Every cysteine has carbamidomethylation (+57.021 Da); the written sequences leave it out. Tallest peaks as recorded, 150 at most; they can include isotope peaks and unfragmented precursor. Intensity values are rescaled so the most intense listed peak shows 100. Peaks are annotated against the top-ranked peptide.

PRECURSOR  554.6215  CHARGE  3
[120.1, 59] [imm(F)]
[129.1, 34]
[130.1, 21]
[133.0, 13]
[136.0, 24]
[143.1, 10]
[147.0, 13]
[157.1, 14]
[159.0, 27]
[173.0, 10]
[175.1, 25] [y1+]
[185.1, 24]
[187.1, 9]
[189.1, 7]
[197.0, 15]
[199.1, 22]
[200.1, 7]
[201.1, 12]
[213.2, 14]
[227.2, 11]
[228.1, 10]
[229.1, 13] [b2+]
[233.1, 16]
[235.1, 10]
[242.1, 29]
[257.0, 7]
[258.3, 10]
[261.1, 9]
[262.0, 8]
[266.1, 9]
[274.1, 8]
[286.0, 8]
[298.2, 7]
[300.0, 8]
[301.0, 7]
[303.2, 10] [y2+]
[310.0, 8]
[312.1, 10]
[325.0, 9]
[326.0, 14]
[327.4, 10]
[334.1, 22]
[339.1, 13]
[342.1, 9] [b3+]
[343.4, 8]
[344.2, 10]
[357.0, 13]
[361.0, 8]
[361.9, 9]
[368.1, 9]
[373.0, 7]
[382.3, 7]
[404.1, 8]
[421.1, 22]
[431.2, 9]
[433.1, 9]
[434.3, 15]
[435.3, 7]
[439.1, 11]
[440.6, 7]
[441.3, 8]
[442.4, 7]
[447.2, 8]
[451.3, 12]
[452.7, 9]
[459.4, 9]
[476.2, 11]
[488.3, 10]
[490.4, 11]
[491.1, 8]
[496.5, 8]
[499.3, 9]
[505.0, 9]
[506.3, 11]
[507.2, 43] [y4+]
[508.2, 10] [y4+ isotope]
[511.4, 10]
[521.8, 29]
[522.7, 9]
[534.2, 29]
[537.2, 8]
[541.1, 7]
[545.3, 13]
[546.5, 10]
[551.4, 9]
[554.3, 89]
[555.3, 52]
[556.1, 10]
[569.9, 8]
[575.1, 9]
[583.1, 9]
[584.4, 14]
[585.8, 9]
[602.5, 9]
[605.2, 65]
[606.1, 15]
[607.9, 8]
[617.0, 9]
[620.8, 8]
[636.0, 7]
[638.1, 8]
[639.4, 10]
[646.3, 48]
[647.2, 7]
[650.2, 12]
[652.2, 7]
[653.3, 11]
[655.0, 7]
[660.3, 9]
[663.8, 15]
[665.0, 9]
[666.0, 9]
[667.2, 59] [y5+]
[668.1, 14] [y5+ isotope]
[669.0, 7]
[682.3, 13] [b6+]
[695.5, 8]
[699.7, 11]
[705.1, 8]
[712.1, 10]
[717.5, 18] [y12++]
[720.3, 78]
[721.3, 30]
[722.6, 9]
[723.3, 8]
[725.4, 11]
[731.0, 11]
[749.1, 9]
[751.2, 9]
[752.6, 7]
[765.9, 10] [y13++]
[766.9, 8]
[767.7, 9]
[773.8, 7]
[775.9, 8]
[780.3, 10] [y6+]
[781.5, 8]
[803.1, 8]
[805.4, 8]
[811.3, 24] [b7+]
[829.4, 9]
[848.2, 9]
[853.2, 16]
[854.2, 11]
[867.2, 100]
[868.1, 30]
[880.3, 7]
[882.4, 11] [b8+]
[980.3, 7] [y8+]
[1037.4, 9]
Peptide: MPLQLVEALCGFQR 0.99
Calculated monoisotopic mass: 1660.8429 Da
Share of listed intensity explained: 15%
Bonds covered: 10 of 13
Protein match: DnaJ-like-2, isoform A (Droj2, Q9VFV9)
Protein positions: 268-281
Species: Drosophila melanogaster
Observed mass: 1660.843 Da
Order not fixed by the main ion series: Q4-V6, G11-F12

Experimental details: Species listed for the study: Drosophila melanogaster and Homo sapiens. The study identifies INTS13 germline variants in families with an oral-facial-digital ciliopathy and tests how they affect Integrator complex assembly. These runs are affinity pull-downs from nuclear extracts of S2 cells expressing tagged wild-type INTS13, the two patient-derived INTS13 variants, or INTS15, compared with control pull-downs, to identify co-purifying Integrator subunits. Nuclear extracts, anti-FLAG agarose immunoprecipitation, S-Trap digestion with trypsin; nanoLC-MS/MS on C18 PepMap column, Orbitrap Fusion, positive mode top-speed DDA with ion-trap CID MS/MS, label free. Recorded for this sample: strain: S2. Protease for the digest: trypsin. Data acquired on Orbitrap Fusion. Fragment masses are of low resolution, good to about 0.5 m/z.